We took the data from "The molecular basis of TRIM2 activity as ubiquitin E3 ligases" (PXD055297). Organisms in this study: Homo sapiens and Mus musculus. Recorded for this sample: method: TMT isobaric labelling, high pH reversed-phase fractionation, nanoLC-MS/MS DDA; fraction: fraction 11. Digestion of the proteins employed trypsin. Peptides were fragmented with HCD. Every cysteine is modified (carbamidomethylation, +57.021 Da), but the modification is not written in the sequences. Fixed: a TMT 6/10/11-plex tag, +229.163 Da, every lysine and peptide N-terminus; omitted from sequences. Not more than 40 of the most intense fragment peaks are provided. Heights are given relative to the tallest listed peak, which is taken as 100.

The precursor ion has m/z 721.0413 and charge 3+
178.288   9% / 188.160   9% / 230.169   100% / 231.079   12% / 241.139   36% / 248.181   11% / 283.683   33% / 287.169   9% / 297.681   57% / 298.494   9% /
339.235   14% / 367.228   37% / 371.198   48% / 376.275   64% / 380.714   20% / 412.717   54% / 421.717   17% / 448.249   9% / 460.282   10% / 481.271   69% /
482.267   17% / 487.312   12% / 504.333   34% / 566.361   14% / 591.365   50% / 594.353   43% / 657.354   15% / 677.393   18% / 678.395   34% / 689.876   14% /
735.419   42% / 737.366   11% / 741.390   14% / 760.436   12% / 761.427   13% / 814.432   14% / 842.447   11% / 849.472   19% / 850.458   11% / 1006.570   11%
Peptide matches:
1. HNLM(ox)TVEQNNGSSQK, confident, 99%
Elemental formula: C83[13C]8H151N25[15N]2O31S | Precursor error: +1.0 ppm | Explained intensity: 71% | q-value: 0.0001 | Neutral mass: 2160.102 Da | Stretches of unproven order: T5-N10
Peak annotations:
y1: 376.28
y2: 504.33
y3: 591.37
y4: 678.40
y5: 735.42
b1: 367.23
b2: 481.27
b2++: 241.14
b3: 594.35
b3++: 297.68
b4: 741.39
b4++: 371.20
y2-NH3: 487.31
b4-CH4SO: 677.39
b5-H2O++: 412.72
a1: 339.24
a3: 566.36
cleaved tag: 230.17